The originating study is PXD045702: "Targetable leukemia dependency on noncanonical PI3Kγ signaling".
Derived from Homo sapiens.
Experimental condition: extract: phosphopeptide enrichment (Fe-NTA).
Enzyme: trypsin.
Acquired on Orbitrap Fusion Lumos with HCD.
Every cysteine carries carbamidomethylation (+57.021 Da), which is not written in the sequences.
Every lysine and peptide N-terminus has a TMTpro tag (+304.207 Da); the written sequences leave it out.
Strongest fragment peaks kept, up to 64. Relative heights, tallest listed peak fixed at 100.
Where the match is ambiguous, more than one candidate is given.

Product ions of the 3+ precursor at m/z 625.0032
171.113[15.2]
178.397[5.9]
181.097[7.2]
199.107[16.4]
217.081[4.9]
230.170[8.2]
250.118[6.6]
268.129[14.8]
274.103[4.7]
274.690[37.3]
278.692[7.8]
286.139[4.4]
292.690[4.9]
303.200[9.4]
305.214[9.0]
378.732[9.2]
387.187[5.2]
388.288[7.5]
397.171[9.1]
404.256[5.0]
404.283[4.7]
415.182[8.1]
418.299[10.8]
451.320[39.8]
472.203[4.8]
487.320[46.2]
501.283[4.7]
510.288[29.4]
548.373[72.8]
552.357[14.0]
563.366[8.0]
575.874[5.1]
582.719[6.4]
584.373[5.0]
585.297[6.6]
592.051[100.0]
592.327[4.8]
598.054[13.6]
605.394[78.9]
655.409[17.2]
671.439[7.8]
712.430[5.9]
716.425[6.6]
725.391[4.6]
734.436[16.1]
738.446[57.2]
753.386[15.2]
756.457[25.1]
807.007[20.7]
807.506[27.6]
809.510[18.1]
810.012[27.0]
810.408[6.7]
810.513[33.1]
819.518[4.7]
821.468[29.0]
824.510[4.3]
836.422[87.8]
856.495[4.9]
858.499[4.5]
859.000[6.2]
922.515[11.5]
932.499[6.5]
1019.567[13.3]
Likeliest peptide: LS[+79.9663]PATPTSEGPK
ID confidence: firm
Not ruled out: none
Modifications: phosphorylation on S2
Elemental formula: C67[13C]14H136N15[15N]4O28P
Monoisotopic mass: 1871.9891 Da
Mass error: -0.7 ppm
Explained intensity: 59%
Bonds covered: 10 of 11
Protein match: Zinc finger protein 687 (ZNF687, Q8N1G0)
Order taken from the database: P3-A4
Assigned peaks:
171.113[15.2] (internal-TP-CO)
178.397[5.9] (n/a)
181.097[7.2] (internal-TP-H2O)
199.107[16.4] (internal-TP)
217.081[4.9] (internal-SE)
230.170[8.2] (n/a)
250.118[6.6] (n/a)
268.129[14.8] (internal-PTS-H2O)
274.103[4.7] (internal-SEG)
274.690[37.3] (y2++)
278.692[7.8] (n/a)
286.139[4.4] (internal-PTS)
292.690[4.9] (n/a)
303.200[9.4] (y3++)
305.214[9.0] (cleaved tag)
378.732[9.2] (n/a)
387.187[5.2] (internal-TPTS)
388.288[7.5] (n/a)
397.171[9.1] (n/a)
404.256[5.0] (n/a)
404.283[4.7] (n/a)
415.182[8.1] (internal-PTSE)
418.299[10.8] (b1)
451.320[39.8] (y1)
472.203[4.8] (internal-PTSEG)
487.320[46.2] (b2-H3PO4)
501.283[4.7] (y7-H2O++)
510.288[29.4] (y7++)
548.373[72.8] (y2)
552.357[14.0] (n/a)
563.366[8.0] (n/a)
575.874[5.1] (n/a)
582.719[6.4] (n/a)
584.373[5.0] (b3-H3PO4)
585.297[6.6] (b2)
592.051[100.0] (n/a)
592.327[4.8] (n/a)
598.054[13.6] (n/a)
605.394[78.9] (y3)
655.409[17.2] (b4-H3PO4)
671.439[7.8] (n/a)
712.430[5.9] (n/a)
716.425[6.6] (y4-H2O)
725.391[4.6] (a4)
734.436[16.1] (y4)
738.446[57.2] (n/a)
753.386[15.2] (b4)
756.457[25.1] (b5-H3PO4)
807.007[20.7] (n/a)
807.506[27.6] (n/a)
809.510[18.1] (n/a)
810.012[27.0] (n/a)
810.408[6.7] (n/a)
810.513[33.1] (n/a)
819.518[4.7] (n/a)
821.468[29.0] (y5)
824.510[4.3] (n/a)
836.422[87.8] (b5-H2O)
856.495[4.9] (n/a)
858.499[4.5] (n/a)
859.000[6.2] (n/a)
922.515[11.5] (y6)
932.499[6.5] (n/a)
1019.567[13.3] (y7)